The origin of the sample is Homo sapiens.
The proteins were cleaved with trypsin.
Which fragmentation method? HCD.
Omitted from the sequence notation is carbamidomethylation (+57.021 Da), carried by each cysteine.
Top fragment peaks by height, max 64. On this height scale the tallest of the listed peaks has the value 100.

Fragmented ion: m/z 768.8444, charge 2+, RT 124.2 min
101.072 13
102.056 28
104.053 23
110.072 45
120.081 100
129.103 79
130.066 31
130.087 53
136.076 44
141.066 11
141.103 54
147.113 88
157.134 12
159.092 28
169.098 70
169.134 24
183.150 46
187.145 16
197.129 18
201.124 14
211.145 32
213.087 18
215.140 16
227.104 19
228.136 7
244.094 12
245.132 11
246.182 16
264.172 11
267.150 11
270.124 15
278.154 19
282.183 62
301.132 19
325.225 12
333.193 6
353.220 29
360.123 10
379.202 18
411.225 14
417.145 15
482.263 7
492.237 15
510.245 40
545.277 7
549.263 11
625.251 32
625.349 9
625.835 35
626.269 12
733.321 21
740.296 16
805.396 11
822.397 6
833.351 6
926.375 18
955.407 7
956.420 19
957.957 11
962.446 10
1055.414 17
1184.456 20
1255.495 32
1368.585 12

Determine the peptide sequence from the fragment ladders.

Precursor record: m/z 768.8444 | charge 2+ | neutral mass 1535.674 Da.

Beginning at water plus a proton (19.018), read the y ions from the C-terminus:
y1 147.113: +128.095 = K
y2 278.154: +131.041 = M
y3 379.202: +101.048 = T
y4 510.245: +131.043 = M
y6 740.296: +230.051 = a mass that would fit D + D
y7 926.375: +186.079 = W
y8 1055.414: +129.039 = E
y9 1184.456: +129.042 = E
y10 1255.495: +71.039 = A
y11 1368.585: +113.090 = L/I
Subtract the last y ion from the whole peptide (MH+): 168.10 = a gap that may be A + P (this step gives no order)

b ladder (N-terminus first), start = proton (1.007):
b2 169.098: +168.091 = a gap that may be A + P (this step gives no order)
b3 282.183: +113.085 = L/I
b4 353.220: +71.037 = A
b5 482.263: +129.043 = E

Sequence with mass gaps: {168.091}LAEEW{230.051}MTMK. L = Leu or Ile.

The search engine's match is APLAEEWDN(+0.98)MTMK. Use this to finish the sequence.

Gap 168.091 -> AP (168.090)
Gap 230.051 -> DN(+0.98) (230.054)
The peptide's calculated mass is 1535.664 Da.

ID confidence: 99%
Ion assignments: 147.113 (y1), 278.154 (y2), 379.202 (y3), 510.245 (y4), 740.296 (y6), 926.375 (y7), 1055.414 (y8), 1184.456 (y9), 1255.495 (y10), 1368.585 (y11), 733.321 (y12^2), 169.098 (b2), 282.183 (b3), 353.220 (b4), 482.263 (b5), 129.103 (y1-H2O), 130.087 (y1-NH3), 492.237 (y4-H2O), 264.172 (b3-H2O), 141.103 (a2), 325.225 (a4), 183.150 (PL-CO internal), 211.145 (PL internal), 411.225 (PLAE internal), 417.145 (WDN(+0.98) internal), 102.056 (imm. E), 104.053 (imm. M), 159.092 (imm. W)